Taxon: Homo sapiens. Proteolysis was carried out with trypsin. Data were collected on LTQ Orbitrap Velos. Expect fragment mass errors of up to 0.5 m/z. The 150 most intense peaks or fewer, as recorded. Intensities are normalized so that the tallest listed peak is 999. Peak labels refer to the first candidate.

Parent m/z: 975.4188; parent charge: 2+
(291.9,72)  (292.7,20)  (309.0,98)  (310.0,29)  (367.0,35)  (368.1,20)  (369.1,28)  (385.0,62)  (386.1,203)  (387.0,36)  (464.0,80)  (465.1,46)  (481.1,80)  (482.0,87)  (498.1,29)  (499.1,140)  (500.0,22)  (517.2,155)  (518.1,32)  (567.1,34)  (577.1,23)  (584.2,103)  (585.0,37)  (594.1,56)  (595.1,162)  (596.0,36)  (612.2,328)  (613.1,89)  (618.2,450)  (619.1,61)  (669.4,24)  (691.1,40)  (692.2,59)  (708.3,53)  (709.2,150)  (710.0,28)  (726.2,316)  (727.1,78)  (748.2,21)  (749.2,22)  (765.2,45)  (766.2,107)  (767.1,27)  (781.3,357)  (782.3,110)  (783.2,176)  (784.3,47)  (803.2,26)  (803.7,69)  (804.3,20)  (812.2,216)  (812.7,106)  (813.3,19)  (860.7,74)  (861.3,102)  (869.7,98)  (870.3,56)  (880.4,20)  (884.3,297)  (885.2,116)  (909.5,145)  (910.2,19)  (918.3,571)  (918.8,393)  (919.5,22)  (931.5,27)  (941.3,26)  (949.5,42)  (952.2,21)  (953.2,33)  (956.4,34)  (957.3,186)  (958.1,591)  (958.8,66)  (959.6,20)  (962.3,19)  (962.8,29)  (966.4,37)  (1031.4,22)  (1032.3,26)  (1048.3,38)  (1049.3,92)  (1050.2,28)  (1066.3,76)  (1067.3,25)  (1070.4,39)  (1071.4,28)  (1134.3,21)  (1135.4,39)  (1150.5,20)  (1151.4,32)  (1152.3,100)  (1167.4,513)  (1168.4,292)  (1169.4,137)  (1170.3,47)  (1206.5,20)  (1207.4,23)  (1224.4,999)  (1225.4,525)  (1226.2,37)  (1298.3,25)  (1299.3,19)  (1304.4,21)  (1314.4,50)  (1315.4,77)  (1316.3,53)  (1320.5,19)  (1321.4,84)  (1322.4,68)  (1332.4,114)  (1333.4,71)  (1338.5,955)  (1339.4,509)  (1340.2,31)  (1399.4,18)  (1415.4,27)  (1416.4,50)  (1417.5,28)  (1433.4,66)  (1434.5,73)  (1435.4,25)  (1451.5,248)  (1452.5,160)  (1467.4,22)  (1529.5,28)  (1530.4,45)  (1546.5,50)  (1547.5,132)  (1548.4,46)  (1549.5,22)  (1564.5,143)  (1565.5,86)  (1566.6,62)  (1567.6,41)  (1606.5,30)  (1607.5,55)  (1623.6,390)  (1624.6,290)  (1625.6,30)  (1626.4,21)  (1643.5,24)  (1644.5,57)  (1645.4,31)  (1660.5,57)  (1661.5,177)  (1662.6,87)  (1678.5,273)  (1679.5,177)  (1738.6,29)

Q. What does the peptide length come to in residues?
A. Its length is 17 residues.

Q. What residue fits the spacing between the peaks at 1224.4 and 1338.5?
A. Gap 114.1: asparagine (N), residue mass 114.0.

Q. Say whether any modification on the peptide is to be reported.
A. No modification to report.

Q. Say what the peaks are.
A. y3+ +NPR 386.1, y4+ +M 517.2, y5+ +T 618.2, y6+ +Y 781.3, y7+ +C 884.3, y8+ +W 1070.4, y9+ +P 1167.4, y10+ +G 1224.4, y11+ +N 1338.5, y12+ +I 1451.5, y14+ +GD 1623.6, y14++ 812.2, y15+ +D 1738.6, y15++ 869.7, y16++ +P 918.3, b5+ 499.1, b6+ +I 612.2, b7+ +N 726.2, b8+ +G 783.2, b9+ +P 880.4, b10+ +W 1066.3, b12+ +CY 1332.4, b13+ +T 1433.4, b14+ +M 1564.5, b15+ +N 1678.5, y3-NH3+ 369.1, y10-NH3+ 1207.4, y11-H2O+ 1320.5, y11-NH3+ 1321.4, y12-NH3+ 1434.5, y16-H2O++ 909.5, b3-H2O+ 309.0, b4-NH3+ 367.0, b5-H2O+ 481.1, b5-NH3+ 482.0, b6-H2O+ 594.1, b6-NH3+ 595.1, b7-H2O+ 708.3, b7-NH3+ 709.2, b8-H2O+ 765.2, b8-NH3+ 766.2, b10-H2O+ 1048.3, b10-NH3+ 1049.3, b11-H2O+ 1151.4, b11-NH3+ 1152.3, b12-H2O+ 1314.4, b12-NH3+ 1315.4, b13-H2O+ 1415.4, b13-NH3+ 1416.4, b14-H2O+ 1546.5, b14-NH3+ 1547.5, b15-H2O+ 1660.5, b15-NH3+ 1661.5, a12+ 1304.4, a6+ or y9++ 584.2, y3+ 13C 387.0, b5+ 13C 500.0, y4+ 13C 518.1, b6-NH3+ 13C 596.0, b6+ 13C 613.1, y5+ 13C 619.1, b7-NH3+ 13C 710.0, b7+ 13C 727.1, b8-NH3+ 13C 767.1, y6+ 13C 782.3, b8+ 13C 784.3, y7+ 13C 885.2, b10-NH3+ 13C 1050.2, b10+ 13C 1067.3, y8+ 13C 1071.4, y9+ 13C 1168.4, y10+ 13C 1225.4, b12-NH3+ 13C 1316.3, y11-NH3+ 13C 1322.4, b12+ 13C 1333.4, y11+ 13C 1339.4, b13-NH3+ 13C 1417.5, y12-NH3+ 13C 1435.4, y12+ 13C 1452.5, b14-NH3+ 13C 1548.4, b14+ 13C 1565.5, y14+ 13C 1624.6, b15-NH3+ 13C 1662.6, b15+ 13C 1679.5

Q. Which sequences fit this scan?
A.
* NPDGDINGPWCYTMNPR (firm)

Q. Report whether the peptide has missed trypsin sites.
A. The peptide contains none.

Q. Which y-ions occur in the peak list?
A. y3, y4, y5, y6, y7, y8, y9, y10, y11, y12, y14, y15 and y16.

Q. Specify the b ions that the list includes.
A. b5, b6, b7, b8, b9, b10, b12, b13, b14 and b15.

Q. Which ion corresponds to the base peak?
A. m/z 1224.4: y10+, the last 10 residues (GPWCYTMNPR), charge 1+.